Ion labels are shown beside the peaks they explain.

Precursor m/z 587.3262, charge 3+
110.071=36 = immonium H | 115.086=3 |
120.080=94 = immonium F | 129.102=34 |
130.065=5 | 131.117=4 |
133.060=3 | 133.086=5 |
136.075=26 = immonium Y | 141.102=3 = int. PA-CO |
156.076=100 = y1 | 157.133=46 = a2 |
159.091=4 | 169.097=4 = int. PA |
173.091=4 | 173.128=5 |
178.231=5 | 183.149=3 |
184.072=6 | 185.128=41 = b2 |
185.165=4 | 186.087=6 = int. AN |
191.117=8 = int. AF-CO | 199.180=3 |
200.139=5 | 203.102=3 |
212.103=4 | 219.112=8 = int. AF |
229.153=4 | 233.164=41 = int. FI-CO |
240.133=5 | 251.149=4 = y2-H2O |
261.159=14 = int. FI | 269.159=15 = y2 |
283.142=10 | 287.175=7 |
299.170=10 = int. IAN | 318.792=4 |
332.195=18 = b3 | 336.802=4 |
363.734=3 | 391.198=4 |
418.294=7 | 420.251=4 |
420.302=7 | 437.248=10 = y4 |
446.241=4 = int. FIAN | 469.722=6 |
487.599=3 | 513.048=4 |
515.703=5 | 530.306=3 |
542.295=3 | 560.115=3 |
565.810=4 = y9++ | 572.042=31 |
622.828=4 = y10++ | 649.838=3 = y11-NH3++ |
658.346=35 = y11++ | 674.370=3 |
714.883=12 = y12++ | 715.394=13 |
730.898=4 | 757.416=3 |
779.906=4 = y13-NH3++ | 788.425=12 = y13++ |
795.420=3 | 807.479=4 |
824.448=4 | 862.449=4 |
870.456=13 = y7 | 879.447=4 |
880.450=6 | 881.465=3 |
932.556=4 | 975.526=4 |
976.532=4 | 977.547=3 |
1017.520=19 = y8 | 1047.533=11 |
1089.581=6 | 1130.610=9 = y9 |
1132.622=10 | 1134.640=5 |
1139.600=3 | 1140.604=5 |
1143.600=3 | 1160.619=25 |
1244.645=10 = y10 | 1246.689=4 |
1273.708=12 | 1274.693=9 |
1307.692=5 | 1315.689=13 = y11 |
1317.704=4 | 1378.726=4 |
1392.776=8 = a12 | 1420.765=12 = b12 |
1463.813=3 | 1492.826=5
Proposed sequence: LAFIANLFNRYPALH - 0.99
Modifications: none
Formula: C85H126N22O19
Mass error: -0.1 ppm
Protein match: Plastin-2 (LCP1, P13796)
Protein positions: 364-378
Protein's organism: Homo sapiens
Order not fixed by the main ion series: L1-A2, N9-Y11

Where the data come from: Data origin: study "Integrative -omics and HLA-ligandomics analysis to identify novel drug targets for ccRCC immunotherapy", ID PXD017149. Species sampled: Homo sapiens. No enzymatic digestion preceded the measurement of these peptides. These are HCD spectra acquired on LTQ Orbitrap.